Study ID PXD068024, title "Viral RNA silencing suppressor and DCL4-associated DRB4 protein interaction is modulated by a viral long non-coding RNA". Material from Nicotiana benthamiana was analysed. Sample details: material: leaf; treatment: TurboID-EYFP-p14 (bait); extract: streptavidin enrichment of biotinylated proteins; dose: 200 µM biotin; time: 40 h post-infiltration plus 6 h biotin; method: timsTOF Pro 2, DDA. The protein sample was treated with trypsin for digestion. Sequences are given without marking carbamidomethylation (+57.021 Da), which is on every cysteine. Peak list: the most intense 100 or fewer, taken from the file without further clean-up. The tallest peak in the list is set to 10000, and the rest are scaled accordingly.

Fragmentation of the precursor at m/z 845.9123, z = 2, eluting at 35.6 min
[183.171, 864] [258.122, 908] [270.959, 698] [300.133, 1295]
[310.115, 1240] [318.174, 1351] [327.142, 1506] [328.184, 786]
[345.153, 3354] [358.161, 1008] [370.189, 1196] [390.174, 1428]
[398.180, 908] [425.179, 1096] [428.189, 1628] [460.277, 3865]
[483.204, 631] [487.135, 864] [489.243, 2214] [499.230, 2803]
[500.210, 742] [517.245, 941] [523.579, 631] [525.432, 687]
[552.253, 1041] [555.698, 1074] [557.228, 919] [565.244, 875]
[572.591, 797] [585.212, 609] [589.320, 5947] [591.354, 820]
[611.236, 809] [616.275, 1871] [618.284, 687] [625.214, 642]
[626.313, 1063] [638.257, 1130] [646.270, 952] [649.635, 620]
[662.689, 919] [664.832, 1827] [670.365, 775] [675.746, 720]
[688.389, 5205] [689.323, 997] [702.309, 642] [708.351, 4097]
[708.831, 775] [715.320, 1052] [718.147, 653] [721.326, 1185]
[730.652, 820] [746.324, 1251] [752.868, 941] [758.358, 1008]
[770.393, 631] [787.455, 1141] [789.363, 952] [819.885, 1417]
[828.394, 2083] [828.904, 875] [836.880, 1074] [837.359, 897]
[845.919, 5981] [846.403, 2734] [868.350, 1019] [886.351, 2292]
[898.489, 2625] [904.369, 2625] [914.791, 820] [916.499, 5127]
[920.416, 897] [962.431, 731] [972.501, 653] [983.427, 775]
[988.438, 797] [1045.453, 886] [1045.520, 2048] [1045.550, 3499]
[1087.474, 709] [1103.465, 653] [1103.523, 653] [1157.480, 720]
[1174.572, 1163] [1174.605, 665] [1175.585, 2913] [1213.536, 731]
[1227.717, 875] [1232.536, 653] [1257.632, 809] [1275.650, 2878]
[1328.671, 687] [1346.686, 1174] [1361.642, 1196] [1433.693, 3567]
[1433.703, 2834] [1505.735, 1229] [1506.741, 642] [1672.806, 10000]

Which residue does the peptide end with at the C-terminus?
Lysine [K].

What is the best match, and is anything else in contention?
WASATEEEVVEELAK
P(correct): 99%

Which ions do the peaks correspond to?
258.122 b(2), 327.142 b(3)-H2O, 345.153 b(3), 358.161 internal EEV, 398.180 b(4)-H2O, 460.277 y(4), 489.243 a(5), 499.230 b(5)-H2O, 517.245 b(5), 589.320 y(5), 664.832 y(12)-H2O^2, 670.365 y(6)-H2O, 688.389 y(6), 708.351 y(13)-H2O^2, 708.831 y(13)-NH3^2, 752.868 y(14)^2, 787.455 y(7), 845.919 p^2, 886.351 b(8)-H2O, 898.489 y(8)-H2O, 904.369 b(8), 916.499 y(8), 1045.550 y(9), 1174.572 y(10), 1213.536 b(11)-H2O, 1257.632 y(11)-H2O, 1275.650 y(11), 1328.671 y(12)-H2O, 1346.686 y(12), 1433.703 y(13)